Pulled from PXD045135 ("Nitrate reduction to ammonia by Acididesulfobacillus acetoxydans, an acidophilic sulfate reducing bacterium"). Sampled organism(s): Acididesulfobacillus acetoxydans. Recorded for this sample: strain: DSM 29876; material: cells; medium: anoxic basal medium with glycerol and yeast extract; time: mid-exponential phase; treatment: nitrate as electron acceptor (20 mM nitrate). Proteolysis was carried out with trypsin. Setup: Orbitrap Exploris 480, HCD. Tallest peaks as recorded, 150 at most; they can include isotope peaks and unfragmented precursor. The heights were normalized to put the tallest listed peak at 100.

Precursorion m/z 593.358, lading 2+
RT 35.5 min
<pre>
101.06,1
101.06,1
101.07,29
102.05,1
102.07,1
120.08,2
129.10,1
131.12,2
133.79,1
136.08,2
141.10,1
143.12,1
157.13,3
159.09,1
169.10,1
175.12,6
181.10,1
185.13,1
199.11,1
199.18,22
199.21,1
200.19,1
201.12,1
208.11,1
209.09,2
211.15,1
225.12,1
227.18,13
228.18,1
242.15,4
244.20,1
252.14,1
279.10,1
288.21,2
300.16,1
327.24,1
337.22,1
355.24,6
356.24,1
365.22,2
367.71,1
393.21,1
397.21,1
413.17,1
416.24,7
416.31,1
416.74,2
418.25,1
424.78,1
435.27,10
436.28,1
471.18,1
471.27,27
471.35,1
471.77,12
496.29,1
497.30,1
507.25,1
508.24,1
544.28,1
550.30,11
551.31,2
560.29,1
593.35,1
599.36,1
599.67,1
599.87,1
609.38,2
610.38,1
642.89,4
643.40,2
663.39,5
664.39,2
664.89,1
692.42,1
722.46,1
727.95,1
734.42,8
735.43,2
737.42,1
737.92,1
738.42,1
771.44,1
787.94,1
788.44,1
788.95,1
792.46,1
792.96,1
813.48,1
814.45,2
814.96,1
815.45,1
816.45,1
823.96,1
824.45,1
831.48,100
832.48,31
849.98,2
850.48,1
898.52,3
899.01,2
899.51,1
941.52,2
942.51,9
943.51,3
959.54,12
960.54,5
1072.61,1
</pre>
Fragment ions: 175.12 y1, 288.21 y2, 435.27 y3, 550.30 y4, 663.39 y5, 734.42 y6, 367.71 y6 2+, 831.48 y7, 416.24 y7 2+, 959.54 y8, 227.18 b2, 355.24 b3, 898.52 b8, 418.25 y3-NH3, 814.45 y7-NH3, 941.52 y8-H2O, 942.51 y8-NH3, 471.27 y8-H2O 2+, 337.22 b3-H2O, 199.18 a2, 327.24 a3, 593.35 prec 2+, 141.10 PA-CO internal, 157.13 AL-CO internal, 169.10 PA internal, 185.13 AL internal, 242.15 LQ internal, 300.16 ALD internal, 397.21 PALD internal, 544.28 PALDF internal, 101.07 Imm-Q, 120.08 Imm-F, 102.07 Imm-Q M+1, 200.19 a2 M+1, 228.18 b2 M+1, 356.24 b3 M+1, 416.74 y7 2+ M+1, 436.28 y3 M+1, 471.77 y8-H2O 2+ M+1, 551.31 y4 M+1, 664.39 y5 M+1, 735.43 y6 M+1, 815.45 y7-NH3 M+1, 832.48 y7 M+1, 943.51 y8-NH3 M+1, 960.54 y8 M+1
Match: LLQPALDFLR [99%]
Modifications: none | Formula: C56H92N14O14 | Matched intensity: 85% | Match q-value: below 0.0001 | Measured neutral mass: 1184.701 Da | Residues whose order the peaks leave open: none